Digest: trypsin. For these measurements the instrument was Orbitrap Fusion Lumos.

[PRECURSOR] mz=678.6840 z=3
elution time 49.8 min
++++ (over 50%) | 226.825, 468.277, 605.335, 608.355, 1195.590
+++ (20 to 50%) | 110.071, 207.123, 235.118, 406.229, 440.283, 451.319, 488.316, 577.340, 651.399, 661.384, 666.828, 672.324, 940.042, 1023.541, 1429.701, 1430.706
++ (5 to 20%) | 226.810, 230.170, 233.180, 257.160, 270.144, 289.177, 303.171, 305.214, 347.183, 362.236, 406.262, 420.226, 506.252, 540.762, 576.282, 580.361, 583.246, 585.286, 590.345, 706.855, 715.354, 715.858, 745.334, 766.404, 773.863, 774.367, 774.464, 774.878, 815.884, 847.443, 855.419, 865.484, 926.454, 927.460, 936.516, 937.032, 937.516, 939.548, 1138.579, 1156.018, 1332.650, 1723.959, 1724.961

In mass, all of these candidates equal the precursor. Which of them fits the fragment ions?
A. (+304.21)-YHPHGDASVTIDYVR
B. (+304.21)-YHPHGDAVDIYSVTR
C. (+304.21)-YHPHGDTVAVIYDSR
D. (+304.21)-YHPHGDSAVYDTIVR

Answer: D

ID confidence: 99%
Assignments: imm. H at 110.071 | HP-CO internal at 207.123 | HP internal at 235.118 | y2-NH3 at 257.160 | b2++ at 303.171 | whole tag at 305.214 | b4++ at 420.226 | a1 at 440.283 | b1 at 468.277 | y4 at 488.316 | b6++ at 506.252 | b7-H2O++ at 540.762 | b8-H2O++ at 576.282 | a2 at 577.340 | b8++ at 585.286 | b2 at 605.335 | y12++ at 666.828 | y13++ at 715.354 | y13++ 13C at 715.858 | y6 at 766.404 | b11++ at 773.863 | y14-H2O++ at 774.878 | y7 at 865.484 | y8 at 936.516 | y9 at 1023.541 | y10 at 1138.579 | y11 at 1195.590 | y12 at 1332.650 | y13 at 1429.701 | y13 13C at 1430.706